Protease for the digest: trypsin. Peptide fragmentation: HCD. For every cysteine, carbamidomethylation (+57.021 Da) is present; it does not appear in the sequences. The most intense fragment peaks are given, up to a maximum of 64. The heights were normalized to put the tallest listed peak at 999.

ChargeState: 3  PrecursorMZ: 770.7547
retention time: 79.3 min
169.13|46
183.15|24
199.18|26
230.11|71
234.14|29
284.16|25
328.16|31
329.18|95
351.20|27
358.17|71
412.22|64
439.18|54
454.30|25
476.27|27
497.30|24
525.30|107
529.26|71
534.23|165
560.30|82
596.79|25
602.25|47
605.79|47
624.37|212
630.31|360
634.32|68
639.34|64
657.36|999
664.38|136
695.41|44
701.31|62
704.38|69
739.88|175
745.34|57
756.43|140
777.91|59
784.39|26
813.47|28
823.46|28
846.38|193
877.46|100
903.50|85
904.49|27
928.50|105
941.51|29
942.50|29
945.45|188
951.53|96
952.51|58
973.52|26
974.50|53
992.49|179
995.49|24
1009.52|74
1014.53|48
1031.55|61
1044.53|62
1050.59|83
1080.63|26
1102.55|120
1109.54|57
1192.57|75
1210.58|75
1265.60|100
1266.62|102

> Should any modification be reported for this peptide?
Nope.

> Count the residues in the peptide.
21 residues long.

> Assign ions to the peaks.
y2 +SK (234.14) | y5 +PTQ (560.30) | y6 +P (657.36) | y6++ (329.18) | y7 +V (756.43) | y8 +F (903.50) | y9 +Q (1031.55) | b3 +PVS (284.16) | b4 +Q (412.22) | b5 +L (525.30) | b6 +V (624.37) | b7 +A (695.41) | b8 +Q (823.46) | b9 +Q (951.53) | b10 +V (1050.59) | y6-H2O (639.34) | y9-NH3 (1014.53) | y17-NH3++ (941.51) | a2 (169.13) | internal TQ (230.11) | internal AQQ (328.16) | internal TQQ (358.17)

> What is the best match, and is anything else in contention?
  PVSQLVAQQVTQQFVPPTQSK [0.99]

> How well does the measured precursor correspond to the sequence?
Calculation gives m/z 770.7533, hence an error of +1.9 ppm.

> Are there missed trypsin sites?
No missed sites.

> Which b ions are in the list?
b3, b4, b5, b6, b7, b8, b9 and b10.